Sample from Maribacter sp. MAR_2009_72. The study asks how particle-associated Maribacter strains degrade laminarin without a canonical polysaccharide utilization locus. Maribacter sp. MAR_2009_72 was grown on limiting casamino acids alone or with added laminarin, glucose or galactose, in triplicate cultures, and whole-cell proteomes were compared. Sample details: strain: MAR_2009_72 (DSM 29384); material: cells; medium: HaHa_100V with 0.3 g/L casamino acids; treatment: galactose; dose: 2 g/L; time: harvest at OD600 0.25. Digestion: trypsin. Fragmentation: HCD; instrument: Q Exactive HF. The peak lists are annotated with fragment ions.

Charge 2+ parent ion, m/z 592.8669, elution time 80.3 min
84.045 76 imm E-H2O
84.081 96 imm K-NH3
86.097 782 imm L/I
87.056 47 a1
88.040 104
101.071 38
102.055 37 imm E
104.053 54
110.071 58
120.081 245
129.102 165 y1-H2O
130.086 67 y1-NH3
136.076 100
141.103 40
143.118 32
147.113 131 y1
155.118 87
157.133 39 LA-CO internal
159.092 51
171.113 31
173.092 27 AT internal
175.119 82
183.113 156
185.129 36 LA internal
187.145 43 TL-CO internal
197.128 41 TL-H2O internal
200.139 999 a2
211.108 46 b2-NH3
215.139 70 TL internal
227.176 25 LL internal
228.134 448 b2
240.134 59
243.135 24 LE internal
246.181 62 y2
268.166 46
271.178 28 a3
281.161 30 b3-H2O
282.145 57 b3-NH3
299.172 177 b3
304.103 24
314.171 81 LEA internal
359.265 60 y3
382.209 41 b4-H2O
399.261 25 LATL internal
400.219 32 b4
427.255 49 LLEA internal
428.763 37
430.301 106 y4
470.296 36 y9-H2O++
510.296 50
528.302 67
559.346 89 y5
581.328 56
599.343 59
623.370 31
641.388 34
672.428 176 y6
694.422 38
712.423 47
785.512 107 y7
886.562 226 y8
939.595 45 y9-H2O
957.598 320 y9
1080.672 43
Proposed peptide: NLATLLEALVK
Match confidence: secure, 99%
Could also be: none found
Elemental formula: C54H97N13O16
Precursor mass error: +1.4 ppm
Matched intensity: 75%
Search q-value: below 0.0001
Stretches of unproven order: N1-L2